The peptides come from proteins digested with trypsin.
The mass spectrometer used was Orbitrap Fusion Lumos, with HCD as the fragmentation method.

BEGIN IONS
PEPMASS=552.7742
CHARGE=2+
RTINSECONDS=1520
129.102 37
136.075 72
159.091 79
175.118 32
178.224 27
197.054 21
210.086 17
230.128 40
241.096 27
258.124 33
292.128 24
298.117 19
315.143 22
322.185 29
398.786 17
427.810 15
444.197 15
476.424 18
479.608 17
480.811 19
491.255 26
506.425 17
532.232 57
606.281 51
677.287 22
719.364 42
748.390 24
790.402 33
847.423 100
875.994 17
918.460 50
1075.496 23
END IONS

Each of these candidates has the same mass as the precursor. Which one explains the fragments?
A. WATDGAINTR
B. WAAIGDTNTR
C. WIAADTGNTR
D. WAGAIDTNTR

WAGAIDTNTR, candidate D.

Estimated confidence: 0.99
Explained peaks:
- imm(W), 159.09
- y1, 175.12
- a2, 230.13
- b2, 258.12
- b3, 315.14
- y4, 491.26
- y5, 606.28
- y6, 719.36
- y7, 790.40
- y8, 847.42
- y9, 918.46